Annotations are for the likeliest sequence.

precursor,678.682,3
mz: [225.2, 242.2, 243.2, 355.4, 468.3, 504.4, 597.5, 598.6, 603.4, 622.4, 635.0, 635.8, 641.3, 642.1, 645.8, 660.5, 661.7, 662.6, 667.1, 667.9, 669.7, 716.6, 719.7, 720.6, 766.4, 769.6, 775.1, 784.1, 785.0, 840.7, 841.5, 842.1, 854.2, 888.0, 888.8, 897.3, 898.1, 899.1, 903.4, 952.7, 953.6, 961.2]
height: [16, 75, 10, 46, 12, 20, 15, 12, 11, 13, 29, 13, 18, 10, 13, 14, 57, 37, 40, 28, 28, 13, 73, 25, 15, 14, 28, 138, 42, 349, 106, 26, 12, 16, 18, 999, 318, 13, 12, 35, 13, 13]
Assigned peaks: 242.2 b2 | 355.4 b3 | 635.0 b11 2+ | 719.7 y12 2+ | 775.1 y13-H2O 2+ | 784.1 y13 2+ | 840.7 y14 2+ | 897.3 y15 2+
Possible peptides:
- IQILEDGFHSQYVTLDR 99%
Bonds covered: 5 of 16 | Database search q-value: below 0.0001 | Observed mass: 2033.024 Da | Order not fixed by the main ion series: I1-Q2, D6-Q11, Y12-R17

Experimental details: Organisms in this study: Bathymodiolus thermophilus and Bathymodiolus azoricus. For digestion, trypsin was used. Fragment masses are of low resolution, good to about 0.5 m/z.